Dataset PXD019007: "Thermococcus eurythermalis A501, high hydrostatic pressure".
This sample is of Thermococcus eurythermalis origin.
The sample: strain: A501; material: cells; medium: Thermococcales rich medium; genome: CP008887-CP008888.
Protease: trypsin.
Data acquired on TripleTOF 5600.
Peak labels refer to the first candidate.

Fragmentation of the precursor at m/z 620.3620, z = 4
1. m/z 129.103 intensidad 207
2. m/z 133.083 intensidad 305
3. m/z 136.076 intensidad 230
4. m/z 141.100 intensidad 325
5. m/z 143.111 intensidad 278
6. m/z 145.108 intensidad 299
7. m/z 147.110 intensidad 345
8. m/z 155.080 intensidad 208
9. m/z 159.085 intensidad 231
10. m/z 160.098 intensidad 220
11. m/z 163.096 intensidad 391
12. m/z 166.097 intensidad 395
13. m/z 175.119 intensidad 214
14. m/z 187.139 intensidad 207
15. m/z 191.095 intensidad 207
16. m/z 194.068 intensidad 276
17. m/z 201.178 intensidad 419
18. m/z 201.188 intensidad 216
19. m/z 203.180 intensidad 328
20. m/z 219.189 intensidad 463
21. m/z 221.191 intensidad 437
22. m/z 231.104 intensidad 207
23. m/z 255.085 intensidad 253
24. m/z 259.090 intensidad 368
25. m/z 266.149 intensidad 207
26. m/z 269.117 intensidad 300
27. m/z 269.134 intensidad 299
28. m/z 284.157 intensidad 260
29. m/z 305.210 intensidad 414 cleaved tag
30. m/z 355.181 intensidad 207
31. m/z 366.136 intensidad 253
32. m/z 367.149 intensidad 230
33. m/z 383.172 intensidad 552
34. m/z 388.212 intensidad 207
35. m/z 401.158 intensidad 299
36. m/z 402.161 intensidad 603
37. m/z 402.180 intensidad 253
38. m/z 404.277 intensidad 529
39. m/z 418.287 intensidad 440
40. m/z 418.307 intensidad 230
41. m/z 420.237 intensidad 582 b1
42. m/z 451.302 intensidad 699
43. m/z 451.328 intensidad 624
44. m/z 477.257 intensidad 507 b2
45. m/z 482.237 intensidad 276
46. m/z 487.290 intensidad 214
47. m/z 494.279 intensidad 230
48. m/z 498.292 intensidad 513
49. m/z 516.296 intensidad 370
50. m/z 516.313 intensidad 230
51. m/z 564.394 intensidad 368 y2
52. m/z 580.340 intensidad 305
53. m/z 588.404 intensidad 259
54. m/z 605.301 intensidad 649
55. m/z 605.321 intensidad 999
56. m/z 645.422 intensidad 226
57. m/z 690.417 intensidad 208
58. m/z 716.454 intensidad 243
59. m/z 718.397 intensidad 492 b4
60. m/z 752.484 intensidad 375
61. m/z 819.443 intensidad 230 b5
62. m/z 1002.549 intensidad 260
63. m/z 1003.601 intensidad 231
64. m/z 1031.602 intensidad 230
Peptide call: [+304.2054]-DGQLTISLPGNNVLSTLK[+304.2054]
Reliability: 0.90
Competing matches: -
Modified residues: an iTRAQ 8-plex tag on the N-terminus and an iTRAQ 8-plex tag on K18 | Monoisotopic mass: 2477.4315 Da | Error: -5.1 ppm | Matched intensity: 12% | Taxon: Thermococcus eurythermalis | Neutral mass: 2477.419 Da | Order not shown by the fragments: Q3-L4, I6-T16, L17-K18